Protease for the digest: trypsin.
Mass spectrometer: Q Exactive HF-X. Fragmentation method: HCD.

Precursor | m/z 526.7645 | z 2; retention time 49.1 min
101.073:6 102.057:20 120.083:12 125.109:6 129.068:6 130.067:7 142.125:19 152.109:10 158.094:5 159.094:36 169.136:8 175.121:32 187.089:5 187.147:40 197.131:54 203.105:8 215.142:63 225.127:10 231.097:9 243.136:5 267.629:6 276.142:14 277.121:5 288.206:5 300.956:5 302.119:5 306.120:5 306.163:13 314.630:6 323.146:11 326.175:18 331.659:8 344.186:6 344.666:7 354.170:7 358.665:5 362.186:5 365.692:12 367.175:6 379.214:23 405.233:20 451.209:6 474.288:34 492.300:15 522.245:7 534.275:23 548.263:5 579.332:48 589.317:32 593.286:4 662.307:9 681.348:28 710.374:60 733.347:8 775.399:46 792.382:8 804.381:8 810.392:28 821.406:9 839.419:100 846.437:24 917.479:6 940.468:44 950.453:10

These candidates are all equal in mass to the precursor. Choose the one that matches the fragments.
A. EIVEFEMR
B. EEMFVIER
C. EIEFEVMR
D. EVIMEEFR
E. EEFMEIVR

Answer: C, EIEFEVMR.

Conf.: confident, 99%
Assignments: 175.121 is y1; 306.163 is y2; 405.233 is y3; 534.275 is y4; 681.348 is y5; 810.392 is y6; 243.136 is b2; 158.094 is y1-17; 792.382 is y6-18; 225.127 is b2-18; 354.170 is b3-18; 102.057 is a1; 215.142 is a2; 344.186 is a3; 120.083 is immonium F
Apparently also in the isolation window: NPHGQQAAWDWLR (3+, m/z 526.93): 288.206 is y2; 474.288 is y3; 589.317 is y4; 662.307 is b6; 733.347 is b7; 775.399 is y5; 804.381 is b8; 846.437 is y6; 917.479 is y7